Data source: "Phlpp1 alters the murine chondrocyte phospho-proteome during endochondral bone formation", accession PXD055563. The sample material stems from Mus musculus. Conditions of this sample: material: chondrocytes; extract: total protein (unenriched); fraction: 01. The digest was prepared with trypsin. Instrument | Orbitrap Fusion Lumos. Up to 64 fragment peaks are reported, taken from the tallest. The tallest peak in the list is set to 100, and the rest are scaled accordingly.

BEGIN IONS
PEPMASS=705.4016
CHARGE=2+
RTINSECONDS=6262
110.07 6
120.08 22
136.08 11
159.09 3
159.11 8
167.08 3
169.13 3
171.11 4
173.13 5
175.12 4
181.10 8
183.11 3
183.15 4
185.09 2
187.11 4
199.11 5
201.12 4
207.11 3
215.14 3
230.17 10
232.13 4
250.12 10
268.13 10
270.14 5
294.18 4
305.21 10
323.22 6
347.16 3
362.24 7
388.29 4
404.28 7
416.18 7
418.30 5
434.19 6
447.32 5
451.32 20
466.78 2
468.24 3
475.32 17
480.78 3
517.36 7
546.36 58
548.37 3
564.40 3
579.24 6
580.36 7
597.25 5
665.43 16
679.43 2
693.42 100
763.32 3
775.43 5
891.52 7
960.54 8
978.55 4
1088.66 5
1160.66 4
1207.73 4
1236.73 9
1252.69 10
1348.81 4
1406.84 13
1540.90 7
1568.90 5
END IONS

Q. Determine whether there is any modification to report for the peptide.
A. Yes, list a TMTpro tag on the N-terminus.

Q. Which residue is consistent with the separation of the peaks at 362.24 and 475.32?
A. A residue mass of 113.08, that of leucine or isoleucine (L/I), matches the observed gap of 113.08.

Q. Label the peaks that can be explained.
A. 232.13: y2; 362.24: b1; 475.32: b2; 546.36: b3; 693.42: b4; 891.52: b6; 978.55: b7; 960.54: b7-H2O; 1160.66: b9-H2O; 447.32: a2; 665.43: a4; 159.11: internal SV-CO; 171.11: internal PT-CO; 173.13: internal SI-CO; 181.10: internal PT-H2O; 183.11: internal SI-H2O; 187.11: internal SV; 199.11: internal PT; 201.12: internal SI; 120.08: immonium F; 305.21: whole tag

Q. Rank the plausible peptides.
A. [+304.2071]-GIAFPTSISVN [0.99]

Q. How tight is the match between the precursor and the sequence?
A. Computed m/z 705.4016, giving 0.0 ppm error.